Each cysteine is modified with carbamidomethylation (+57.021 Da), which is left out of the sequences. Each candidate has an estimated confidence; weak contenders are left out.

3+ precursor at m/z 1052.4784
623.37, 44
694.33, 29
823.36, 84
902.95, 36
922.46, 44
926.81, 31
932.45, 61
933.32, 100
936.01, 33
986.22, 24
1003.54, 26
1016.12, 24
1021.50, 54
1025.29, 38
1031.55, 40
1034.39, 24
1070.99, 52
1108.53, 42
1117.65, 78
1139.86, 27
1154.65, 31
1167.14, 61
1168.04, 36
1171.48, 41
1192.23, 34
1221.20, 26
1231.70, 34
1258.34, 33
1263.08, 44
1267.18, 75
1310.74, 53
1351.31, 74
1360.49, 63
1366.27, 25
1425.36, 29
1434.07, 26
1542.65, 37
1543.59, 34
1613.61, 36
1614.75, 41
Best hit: ALYMHCLPADITGVSCEEGEVEASVFDR, probability 90%
Modifications: only the fixed ones; Calculated mass: 3154.4046 Da; Precursor error: +2.8 ppm; Explained intensity: 47%; Bond coverage: 10 of 27; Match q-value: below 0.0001; Order not fixed by the main ion series: A1-I11, T12-V14, S15-E18, G19-E20, D27-R28
Fragment matches: 623.37: y5 | 694.33: y6 | 823.36: y7 | 922.46: y8 | 1108.53: y10 | 1613.61: y14 | 936.01: y17^2+ | 1117.65: b20^2+ | 1167.14: b21^2+ | 1231.70: b22^2+ | 1267.18: b23^2+ | 1310.74: b24^2+ | 1360.49: b25^2+ | 1434.07: b26^2+ | 1034.39: y9-NH3 | 1542.65: y27^2+ or b14 | 1614.75: y14 13C

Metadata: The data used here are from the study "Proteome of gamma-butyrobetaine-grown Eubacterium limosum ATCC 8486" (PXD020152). The analysed material came from Eubacterium limosum. Experimental condition: strain: ATCC 8486; genome: CP019962.1; material: cells; treatment: gamma-butyrobetaine as growth substrate; dose: 50 mM; medium: defined anaerobic low salt medium. The proteins had been digested by trypsin. MS/MS acquired on Orbitrap Fusion. MS2 resolution: low (0.5 m/z tolerance).